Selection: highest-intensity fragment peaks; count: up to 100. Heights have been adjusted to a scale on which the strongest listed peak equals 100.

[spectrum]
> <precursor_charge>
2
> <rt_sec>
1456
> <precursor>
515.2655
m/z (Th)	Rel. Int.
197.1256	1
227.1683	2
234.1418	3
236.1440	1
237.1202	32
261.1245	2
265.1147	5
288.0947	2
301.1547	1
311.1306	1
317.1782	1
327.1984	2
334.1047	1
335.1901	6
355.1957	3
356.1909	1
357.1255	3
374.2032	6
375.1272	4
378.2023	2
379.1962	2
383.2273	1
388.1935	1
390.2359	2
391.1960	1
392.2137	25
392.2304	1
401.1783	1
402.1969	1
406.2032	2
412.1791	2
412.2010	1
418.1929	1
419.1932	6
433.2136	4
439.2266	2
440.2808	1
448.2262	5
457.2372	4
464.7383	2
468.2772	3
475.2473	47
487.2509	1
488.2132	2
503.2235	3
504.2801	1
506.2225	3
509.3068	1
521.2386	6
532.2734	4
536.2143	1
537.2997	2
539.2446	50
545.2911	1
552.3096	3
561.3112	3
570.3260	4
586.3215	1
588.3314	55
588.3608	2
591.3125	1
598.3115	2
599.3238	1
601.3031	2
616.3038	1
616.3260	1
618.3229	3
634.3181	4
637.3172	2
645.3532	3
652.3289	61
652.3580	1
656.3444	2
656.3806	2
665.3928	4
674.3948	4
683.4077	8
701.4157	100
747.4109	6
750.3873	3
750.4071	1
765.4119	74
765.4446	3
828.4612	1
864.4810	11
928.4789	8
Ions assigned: 234.1418 y2, 335.1901 y3, 392.2137 y4, 539.2446 y5, 652.3289 y6, 765.4119 y7, 928.4789 y8, 464.7383 y8^2, 265.1147 b2, 378.2023 b3, 317.1782 y3-18, 374.2032 y4-18, 475.2473 y5-64, 521.2386 y5-18, 261.1245 y5-18^2, 588.3314 y6-64, 634.3181 y6-18, 701.4157 y7-64, 747.4109 y7-18, 864.4810 y8-64, 237.1202 a2, 390.2359 internal YLI, 419.1932 internal IM[Oxidation]GT
Leading candidate: TYLIM[Oxidation]GTSK, 0.99
PTMs: oxidation on M5; Formula: C45H76N10O15S; Error: -4.6 ppm; Bonds covered: 7 of 8; Precursor neutral mass: 1028.516 Da

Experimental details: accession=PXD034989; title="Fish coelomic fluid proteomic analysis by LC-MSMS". Digestion was done with trypsin. Instrument used: timsTOF Pro.